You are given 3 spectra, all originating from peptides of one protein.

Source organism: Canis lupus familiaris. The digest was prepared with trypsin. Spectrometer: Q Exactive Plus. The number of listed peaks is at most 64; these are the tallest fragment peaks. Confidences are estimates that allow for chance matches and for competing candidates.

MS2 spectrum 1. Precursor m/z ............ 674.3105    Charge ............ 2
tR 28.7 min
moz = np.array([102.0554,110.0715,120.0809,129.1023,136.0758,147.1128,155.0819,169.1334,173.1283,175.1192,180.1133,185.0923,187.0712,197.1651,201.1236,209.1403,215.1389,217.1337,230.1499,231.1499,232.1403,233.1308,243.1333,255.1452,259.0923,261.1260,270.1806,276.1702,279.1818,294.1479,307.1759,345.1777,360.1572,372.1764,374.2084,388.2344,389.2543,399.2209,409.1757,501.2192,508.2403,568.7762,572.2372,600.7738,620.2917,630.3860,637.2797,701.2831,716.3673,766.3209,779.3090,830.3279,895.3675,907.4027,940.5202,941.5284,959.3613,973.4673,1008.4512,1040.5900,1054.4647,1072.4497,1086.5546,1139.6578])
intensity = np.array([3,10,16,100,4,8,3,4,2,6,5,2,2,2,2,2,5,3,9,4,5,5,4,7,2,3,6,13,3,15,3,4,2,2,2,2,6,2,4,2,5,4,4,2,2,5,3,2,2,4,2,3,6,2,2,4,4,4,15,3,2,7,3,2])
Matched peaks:
* 147.1128 = y1
* 294.1479 = y2
* 409.1757 = y3
* 572.2372 = y4
* 701.2831 = y5
* 830.3279 = y6
* 959.3613 = y7
* 1072.4497 = y8
* 600.7738 = y9^2
* 276.1702 = b2
* 389.2543 = b3
* 1054.4647 = b8
* 129.1023 = y1-H2O
* 230.1499 = y2-CH4SO
* 345.1777 = y3-CH4SO
* 508.2403 = y4-CH4SO
* 637.2797 = y5-CH4SO
* 766.3209 = y6-CH4SO
* 895.3675 = y7-CH4SO
* 1008.4512 = y8-CH4SO
* 568.7762 = y9-CH4SO^2
* 372.1764 = int(LEE)
* 501.2192 = int(LEEE)
* 102.0554 = imm E
* 120.0809 = imm F
* 136.0758 = imm Y
Assignment: FKLEEEYDM[Oxidation]K - high, 99%

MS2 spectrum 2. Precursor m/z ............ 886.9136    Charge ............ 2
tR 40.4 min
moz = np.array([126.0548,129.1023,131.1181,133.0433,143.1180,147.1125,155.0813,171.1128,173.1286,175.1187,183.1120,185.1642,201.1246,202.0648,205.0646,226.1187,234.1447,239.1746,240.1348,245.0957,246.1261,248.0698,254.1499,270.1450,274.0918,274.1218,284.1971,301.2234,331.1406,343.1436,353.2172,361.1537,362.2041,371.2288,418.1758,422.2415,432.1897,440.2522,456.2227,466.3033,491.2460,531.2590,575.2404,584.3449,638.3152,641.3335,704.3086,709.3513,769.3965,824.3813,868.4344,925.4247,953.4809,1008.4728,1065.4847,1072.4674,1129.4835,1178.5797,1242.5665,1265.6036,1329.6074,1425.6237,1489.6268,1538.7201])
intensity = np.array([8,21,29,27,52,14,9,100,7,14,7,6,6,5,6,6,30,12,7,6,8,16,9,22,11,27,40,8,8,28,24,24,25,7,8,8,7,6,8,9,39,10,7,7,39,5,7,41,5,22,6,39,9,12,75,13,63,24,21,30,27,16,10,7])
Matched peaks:
* 147.1125 = y1
* 234.1447 = y2
* 362.2041 = y3
* 491.2460 = y4
* 638.3152 = y5
* 709.3513 = y6
* 824.3813 = y7
* 925.4247 = y8
* 1072.4674 = y9
* 1129.4835 = y10
* 1242.5665 = y11
* 1329.6074 = y12
* 1489.6268 = y13
* 171.1128 = b2
* 284.1971 = b3
* 531.2590 = b5
* 129.1023 = y1-H2O
* 1065.4847 = y10-CH4SO
* 1265.6036 = y12-CH4SO
* 1425.6237 = y13-CH4SO
* 1538.7201 = y14-CH4SO
* 143.1180 = a2
* 173.1286 = int(SL-CO)
* 183.1120 = int(SL-H2O)
* 201.1246 = int(SL)
* 205.0646 = int(GM[Oxidation])
* 246.1261 = int(LC[Carbamidomethyl]-CO)
* 248.0698 = int(C[Carbamidomethyl]S)
* 274.1218 = int(LC[Carbamidomethyl])
* 343.1436 = int(LC[Carbamidomethyl]S-H2O)
* 361.1537 = int(LC[Carbamidomethyl]S)
* 418.1758 = int(C[Carbamidomethyl]SLG)
* 133.0433 = imm C(cam)
Assignment: AVLC[Carbamidomethyl]SLGM[Oxidation]TDAFEQSK - high, 99%

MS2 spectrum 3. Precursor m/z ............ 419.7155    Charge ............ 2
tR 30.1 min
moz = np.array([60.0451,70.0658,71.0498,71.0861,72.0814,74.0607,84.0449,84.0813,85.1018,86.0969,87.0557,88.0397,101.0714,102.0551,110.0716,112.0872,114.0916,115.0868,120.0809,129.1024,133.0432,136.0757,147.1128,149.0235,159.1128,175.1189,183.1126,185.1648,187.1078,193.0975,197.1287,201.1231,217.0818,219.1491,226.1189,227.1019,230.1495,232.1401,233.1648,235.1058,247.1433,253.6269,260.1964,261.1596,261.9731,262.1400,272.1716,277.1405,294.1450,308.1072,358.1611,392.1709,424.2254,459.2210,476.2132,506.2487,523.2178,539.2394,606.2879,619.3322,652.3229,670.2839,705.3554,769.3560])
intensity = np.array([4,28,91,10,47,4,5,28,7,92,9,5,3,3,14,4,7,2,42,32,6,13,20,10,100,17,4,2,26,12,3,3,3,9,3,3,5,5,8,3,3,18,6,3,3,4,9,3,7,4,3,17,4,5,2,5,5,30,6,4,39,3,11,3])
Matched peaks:
* 175.1189 = y1
* 232.1401 = y2
* 392.1709 = y3
* 539.2394 = y4
* 652.3229 = y5
* 187.1078 = b2
* 60.0451 = a1
* 159.1128 = a2
* 233.1648 = int(LF-CO)
* 261.1596 = int(LF)
* 308.1072 = int(FC[Carbamidomethyl])
* 72.0814 = imm V
* 86.0969 = imm L/I
* 112.0872 = imm R-NH3
* 120.0809 = imm F
* 133.0432 = imm C(cam)
Assignment: SVLFC[Carbamidomethyl]GR - high, 99%

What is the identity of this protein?
Serpin B6 (SERPINB6, A0A8C0T7M8).

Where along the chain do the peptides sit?
FKLEEEYDMK (294-303), AVLCSLGMTDAFEQSK (304-319), SVLFCGR (387-393).

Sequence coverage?
The peptides cover 33 of the 397 residues, i.e. 8%.